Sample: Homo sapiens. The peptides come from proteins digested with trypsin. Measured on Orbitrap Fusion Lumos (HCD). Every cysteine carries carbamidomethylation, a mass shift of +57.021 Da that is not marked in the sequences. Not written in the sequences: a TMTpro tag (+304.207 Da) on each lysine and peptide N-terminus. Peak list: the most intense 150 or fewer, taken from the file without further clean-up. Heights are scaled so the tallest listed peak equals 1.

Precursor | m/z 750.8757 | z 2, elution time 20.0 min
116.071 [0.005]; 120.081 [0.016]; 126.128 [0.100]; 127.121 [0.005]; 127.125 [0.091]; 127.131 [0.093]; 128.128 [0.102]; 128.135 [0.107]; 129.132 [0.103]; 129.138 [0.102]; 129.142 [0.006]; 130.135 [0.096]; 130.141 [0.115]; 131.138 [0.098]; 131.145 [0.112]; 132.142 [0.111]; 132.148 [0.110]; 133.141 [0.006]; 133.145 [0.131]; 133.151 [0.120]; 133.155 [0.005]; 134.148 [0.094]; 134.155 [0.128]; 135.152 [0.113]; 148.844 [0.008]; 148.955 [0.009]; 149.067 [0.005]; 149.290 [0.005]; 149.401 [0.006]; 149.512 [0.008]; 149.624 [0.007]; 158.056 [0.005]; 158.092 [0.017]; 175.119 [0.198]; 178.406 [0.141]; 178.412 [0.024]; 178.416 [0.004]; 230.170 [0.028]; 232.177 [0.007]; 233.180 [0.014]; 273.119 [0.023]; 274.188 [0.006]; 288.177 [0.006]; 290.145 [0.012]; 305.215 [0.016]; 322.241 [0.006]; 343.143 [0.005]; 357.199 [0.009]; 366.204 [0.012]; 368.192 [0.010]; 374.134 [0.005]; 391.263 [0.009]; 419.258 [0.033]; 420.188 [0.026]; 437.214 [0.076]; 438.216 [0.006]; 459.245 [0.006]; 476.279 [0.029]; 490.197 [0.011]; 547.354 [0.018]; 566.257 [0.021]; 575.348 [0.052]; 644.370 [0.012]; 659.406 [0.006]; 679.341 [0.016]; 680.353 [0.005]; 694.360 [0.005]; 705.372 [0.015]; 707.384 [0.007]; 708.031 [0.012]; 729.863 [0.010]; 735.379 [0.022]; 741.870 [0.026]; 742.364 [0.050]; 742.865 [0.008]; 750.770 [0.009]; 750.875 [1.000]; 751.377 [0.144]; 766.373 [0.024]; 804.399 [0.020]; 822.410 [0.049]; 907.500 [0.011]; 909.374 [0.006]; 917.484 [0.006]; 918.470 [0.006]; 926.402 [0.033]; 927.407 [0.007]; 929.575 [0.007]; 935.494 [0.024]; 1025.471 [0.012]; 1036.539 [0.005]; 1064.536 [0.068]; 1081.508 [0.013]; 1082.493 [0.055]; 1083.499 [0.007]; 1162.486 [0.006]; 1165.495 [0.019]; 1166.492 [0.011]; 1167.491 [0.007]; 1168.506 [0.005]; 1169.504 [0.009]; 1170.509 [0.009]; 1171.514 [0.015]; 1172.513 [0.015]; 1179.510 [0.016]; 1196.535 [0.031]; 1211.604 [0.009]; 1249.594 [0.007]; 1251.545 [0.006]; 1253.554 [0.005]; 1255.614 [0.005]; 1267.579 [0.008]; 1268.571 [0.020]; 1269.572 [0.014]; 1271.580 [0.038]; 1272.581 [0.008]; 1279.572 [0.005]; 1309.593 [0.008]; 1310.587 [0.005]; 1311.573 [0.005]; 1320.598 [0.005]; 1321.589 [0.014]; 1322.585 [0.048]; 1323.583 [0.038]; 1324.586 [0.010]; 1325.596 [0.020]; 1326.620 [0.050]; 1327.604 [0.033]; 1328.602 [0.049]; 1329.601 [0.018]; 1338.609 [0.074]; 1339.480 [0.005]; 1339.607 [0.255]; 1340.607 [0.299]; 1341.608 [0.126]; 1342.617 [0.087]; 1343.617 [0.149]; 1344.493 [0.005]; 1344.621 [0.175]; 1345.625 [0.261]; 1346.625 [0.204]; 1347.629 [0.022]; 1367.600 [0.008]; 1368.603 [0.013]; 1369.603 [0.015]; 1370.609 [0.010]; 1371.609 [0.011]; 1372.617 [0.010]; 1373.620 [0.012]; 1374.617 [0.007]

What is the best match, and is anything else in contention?
NGVCSLEFDR
Confidence in the match: 99%

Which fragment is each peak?
  750.875 parent^2+
  175.119 y1
  751.377 parent^2+ iso1
  133.145 reporter ion
  134.155 reporter ion
  133.151 reporter ion
  130.141 reporter ion
  135.152 reporter ion
  131.145 reporter ion
  132.142 reporter ion
  132.148 reporter ion
  128.135 reporter ion
  129.132 reporter ion
  129.138 reporter ion
  128.128 reporter ion
  126.128 reporter ion
  131.138 reporter ion
  130.135 reporter ion
  134.148 reporter ion
  127.131 reporter ion
  127.125 reporter ion
  437.214 y3
  1064.536 b7
  1082.493 y9
  575.348 b3
  742.364 parent-NH3^2+
  1326.620 b9
  822.410 b5
  926.402 y7
  419.258 b1
  476.279 b2
  420.188 y3-NH3
  741.870 parent-H2O^2+
  766.373 y6
  935.494 b6
  273.119 y2-NH3
  735.379 b4
  566.257 y4
  804.399 b5-H2O
  547.354 a3
  158.092 y1-NH3
  679.341 y5
  120.081 Imm-F
  305.215 cleaved tag
  1025.471 y8
  290.145 y2
  907.500 a6
  490.197 CSLE internal
  1211.604 b8
  391.263 a1
  742.865 parent-NH3^2+ iso1
  1309.593 b9-NH3
  927.407 y7 iso1
  707.384 a4
  1083.499 y9 iso1
  917.484 b6-H2O
  438.216 y3 iso1
  909.374 y7-NH3
  129.142 reporter ion
  918.470 b6-NH3
  133.141 reporter ion
  127.121 reporter ion
  1310.587 b9-NH3 iso1
  1036.539 a7
  133.155 reporter ion

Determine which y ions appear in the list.
y1, y2, y3, y4, y5, y6, y7, y8 and y9.

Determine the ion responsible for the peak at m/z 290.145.
The annotation at m/z 290.145 is y2, which stands for the last 2 residues (DR), charge 1+.

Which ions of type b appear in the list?
b1, b2, b3, b4, b5, b6, b7, b8 and b9.

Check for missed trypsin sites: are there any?
Zero missed sites.